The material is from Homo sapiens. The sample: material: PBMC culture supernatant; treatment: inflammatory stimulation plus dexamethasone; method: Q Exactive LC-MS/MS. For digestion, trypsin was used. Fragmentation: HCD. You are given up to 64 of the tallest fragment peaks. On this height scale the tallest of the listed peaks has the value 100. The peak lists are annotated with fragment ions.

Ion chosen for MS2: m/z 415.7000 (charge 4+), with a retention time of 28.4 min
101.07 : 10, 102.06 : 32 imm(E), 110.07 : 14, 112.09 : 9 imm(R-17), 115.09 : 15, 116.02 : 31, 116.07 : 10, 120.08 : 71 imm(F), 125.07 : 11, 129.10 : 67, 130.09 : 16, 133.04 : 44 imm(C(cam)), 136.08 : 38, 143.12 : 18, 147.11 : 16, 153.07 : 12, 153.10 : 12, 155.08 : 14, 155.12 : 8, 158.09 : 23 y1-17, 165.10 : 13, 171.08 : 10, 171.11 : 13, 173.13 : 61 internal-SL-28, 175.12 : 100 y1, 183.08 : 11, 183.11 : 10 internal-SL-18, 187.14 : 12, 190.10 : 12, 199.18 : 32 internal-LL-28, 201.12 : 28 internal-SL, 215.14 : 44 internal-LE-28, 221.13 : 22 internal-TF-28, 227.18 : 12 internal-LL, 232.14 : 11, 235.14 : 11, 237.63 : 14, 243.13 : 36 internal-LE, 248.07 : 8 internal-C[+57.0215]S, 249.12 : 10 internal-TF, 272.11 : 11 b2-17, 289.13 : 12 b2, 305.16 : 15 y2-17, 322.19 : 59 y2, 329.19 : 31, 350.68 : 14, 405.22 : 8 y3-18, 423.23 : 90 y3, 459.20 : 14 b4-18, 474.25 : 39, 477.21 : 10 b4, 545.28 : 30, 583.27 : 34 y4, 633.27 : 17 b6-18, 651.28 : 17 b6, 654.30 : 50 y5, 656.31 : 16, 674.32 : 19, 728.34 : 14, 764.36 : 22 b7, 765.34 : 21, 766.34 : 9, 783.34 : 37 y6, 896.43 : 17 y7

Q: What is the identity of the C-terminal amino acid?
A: R (arginine).

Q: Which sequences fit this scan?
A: KC[+57.0215]STSSLLEAC[+57.0215]TFR
Match probability: 99%
Competing matches: none found

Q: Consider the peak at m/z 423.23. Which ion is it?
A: Identity of m/z 423.23: y3 - the last 3 residues (TFR), charge 1+.

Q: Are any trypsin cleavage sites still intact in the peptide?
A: Missed cleavage count: 1; located after K1.